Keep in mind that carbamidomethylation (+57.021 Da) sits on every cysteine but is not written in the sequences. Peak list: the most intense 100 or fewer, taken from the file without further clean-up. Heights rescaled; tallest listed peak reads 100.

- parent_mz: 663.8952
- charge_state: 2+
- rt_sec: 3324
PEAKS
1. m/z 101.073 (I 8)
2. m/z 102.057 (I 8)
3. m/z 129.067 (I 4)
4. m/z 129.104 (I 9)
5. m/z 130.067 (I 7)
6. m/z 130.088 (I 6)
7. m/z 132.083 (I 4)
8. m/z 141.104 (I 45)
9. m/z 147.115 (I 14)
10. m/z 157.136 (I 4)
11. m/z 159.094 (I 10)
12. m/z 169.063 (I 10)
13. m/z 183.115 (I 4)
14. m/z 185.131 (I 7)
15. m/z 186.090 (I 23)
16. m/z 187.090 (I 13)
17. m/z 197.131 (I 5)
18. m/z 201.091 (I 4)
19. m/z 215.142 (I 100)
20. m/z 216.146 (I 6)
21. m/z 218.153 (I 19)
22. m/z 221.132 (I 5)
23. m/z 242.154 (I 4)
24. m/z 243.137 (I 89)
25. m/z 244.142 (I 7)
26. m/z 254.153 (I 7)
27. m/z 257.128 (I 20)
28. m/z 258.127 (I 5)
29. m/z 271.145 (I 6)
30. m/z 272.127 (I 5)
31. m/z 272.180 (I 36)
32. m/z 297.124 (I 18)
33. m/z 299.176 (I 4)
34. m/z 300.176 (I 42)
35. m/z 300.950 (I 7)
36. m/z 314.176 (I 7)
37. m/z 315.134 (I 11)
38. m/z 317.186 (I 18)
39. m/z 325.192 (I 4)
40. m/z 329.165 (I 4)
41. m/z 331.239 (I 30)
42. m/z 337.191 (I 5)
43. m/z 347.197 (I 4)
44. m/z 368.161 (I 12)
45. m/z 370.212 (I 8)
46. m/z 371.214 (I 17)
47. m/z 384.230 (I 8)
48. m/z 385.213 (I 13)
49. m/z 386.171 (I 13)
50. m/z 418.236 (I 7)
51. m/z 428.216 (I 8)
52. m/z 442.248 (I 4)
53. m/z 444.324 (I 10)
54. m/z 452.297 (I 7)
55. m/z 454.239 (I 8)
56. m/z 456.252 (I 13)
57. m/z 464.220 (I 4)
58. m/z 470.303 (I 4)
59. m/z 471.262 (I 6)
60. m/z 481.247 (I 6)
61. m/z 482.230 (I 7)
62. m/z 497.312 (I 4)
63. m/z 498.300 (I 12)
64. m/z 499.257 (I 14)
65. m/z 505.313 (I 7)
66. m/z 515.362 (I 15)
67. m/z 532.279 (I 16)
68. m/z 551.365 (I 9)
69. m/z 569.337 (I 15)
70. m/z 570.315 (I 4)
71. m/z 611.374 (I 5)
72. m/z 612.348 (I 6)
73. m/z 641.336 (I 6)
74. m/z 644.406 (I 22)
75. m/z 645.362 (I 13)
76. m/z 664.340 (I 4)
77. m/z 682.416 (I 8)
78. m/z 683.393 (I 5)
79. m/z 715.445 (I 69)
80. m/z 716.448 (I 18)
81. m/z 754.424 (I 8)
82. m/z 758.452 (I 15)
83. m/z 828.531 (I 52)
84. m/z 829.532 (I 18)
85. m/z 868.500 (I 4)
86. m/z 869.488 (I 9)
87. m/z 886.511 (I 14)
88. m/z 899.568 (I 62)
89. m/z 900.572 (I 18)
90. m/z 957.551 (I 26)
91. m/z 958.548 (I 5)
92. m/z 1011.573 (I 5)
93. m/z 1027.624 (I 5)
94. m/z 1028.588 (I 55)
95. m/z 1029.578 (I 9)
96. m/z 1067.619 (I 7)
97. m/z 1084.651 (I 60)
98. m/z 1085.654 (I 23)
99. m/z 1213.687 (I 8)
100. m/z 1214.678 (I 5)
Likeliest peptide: LEGQALAEAILAK (0.99)
Modified residues: none
Calculated monoisotopic mass: 1325.7555 Da
Precursor error: +15.3 ppm
Explained intensity: 60%
Cleavages seen: 12 of 12
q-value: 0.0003
Measured neutral mass: 1325.776 Da
Order not fixed by the main ion series: none
Labelled peaks:
147.115: y1+
218.153: y2+
331.239: y3+
444.324: y4+
515.362: y5+
644.406: y6+
715.445: y7+
828.531: y8+
899.568: y9+
1027.624: y10+
1084.651: y11+
1213.687: y12+
243.137: b2+
428.216: b4+
499.257: b5+
612.348: b6+
129.104: y1-H2O+
130.088: y1-NH3+
505.313: y10-H2O++
1067.619: y11-NH3+
481.247: b5-H2O+
482.230: b5-NH3+
215.142: a2+
471.262: a5+
157.136: internal AL-CO
185.131: internal AL
186.090: internal GQ
201.091: internal AE
257.128: internal GQA
272.127: internal AEA
297.124: internal EGQ-H2O
314.176: internal LAE
315.134: internal EGQ
370.212: internal GQAL
384.230: internal QALA
385.213: internal ALAE
386.171: internal EGQA
101.073: imm Q
102.057: imm E
216.146: a2+ isotope
244.142: b2+ isotope
716.448: y7+ isotope
829.532: y8+ isotope
900.572: y9+ isotope
1085.654: y11+ isotope
Likely interfering peptide: LWAAQLINAAEK [z=2] - b2+ 300.176, y3+ 347.197, b3+ 371.214, y4+ 418.236, b4+ 442.248, y5+ 532.279, b5+ 570.315, y6+ 645.362, b6+ 683.393, y7+ 758.452, y8+ 886.511, y9+ 957.551, y10+ 1028.588

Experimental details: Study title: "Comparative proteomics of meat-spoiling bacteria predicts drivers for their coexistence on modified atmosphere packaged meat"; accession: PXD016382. The sample: material: bacterial cells; medium: meat simulation medium; time: exponential growth phase. enzyme=trypsin. Acquisition details: instrument Q Exactive HF-X, fragmentation HCD.